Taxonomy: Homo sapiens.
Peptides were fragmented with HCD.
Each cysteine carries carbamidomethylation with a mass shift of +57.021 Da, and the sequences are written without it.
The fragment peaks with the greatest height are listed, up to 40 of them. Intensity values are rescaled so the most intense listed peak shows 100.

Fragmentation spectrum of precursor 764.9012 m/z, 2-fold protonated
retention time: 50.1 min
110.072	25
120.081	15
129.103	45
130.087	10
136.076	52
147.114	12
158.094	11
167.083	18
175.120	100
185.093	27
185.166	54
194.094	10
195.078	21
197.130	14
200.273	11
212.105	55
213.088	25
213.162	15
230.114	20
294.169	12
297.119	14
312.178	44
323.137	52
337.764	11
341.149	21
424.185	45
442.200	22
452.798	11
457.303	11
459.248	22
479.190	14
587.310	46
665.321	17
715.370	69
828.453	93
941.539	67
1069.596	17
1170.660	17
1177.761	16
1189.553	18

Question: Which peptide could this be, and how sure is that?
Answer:
1. ETQTQLLQQFHR 99%

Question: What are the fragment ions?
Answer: {"175.12": "y1", "828.45": "y6", "715.37": "y5", "941.54": "y7", "212.11": "int TQ-H2O", "587.31": "y4", "312.18": "y2", "110.07": "imm. H", "213.09": "b2-H2O", "442.20": "b4-H2O", "459.25": "y3", "341.15": "b3-H2O", "230.11": "int TQ", "1069.60": "y8", "120.08": "imm. F", "294.17": "y2-H2O", "158.09": "y1-NH3"}

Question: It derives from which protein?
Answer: Matrix metalloproteinase-26 (MMP26, Q9NRE1), residues 52 to 63.

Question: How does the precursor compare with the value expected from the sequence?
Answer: With a calculated m/z of 764.8970, the error comes to +5.5 ppm.

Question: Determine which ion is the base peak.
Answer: Ion y1 is the peak at m/z 175.120: the last residue (R), charge 1+.